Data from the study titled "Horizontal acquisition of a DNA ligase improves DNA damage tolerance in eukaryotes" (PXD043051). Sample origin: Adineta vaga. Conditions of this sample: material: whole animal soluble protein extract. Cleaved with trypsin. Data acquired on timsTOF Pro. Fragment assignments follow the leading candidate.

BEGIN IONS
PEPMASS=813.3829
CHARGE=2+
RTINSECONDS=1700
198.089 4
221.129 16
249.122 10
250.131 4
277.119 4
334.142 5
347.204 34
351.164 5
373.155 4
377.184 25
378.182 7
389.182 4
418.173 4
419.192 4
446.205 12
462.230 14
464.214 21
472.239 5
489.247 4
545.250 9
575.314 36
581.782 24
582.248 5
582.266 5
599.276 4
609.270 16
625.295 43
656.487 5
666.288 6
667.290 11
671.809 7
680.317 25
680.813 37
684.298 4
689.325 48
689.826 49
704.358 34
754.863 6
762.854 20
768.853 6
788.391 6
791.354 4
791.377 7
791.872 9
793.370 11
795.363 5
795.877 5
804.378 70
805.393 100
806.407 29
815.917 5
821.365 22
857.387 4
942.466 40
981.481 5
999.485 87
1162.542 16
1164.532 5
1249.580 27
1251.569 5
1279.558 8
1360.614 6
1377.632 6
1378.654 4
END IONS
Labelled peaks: 347.204 -> y3 +TAR, 462.230 -> y4 +D, 575.314 -> y5 +L, 704.358 -> y6 +E, 942.466 -> y8 +HT, 999.485 -> y9 +G, 1162.542 -> y10 +Y, 581.782 -> y10(2+), 1249.580 -> y11 +S, 625.295 -> y11(2+), 1377.632 -> y12 +Q, 689.325 -> y12(2+), 762.854 -> y13(2+) +F, 249.122 -> b2 +TF, 377.184 -> b3 +Q, 464.214 -> b4 +S, 684.298 -> b6 +YG, 821.365 -> b7 +H, 1164.532 -> b10 +TEL, 1279.558 -> b11 +D, 981.481 -> y9-H2O, 1360.614 -> y12-NH3, 680.317 -> y12-H2O(2+), 680.813 -> y12-NH3(2+), 446.205 -> b4-H2O, 609.270 -> b5-H2O, 666.288 -> b6-H2O, 221.129 -> a2, 1251.569 -> a11, 804.378 -> precursor-H2O(2+), 689.826 -> y12(2+) 13C
Interpretation: TFQSYGHTELDTAR (0.99)
PTMs: none | Chemical formula: C70H104N20O25 | Error: +1.9 ppm | Share of listed intensity explained: 72% | Cleavages seen: 11 of 13 | Neutral mass: 1624.751 Da | Stretches of unproven order: T12-R14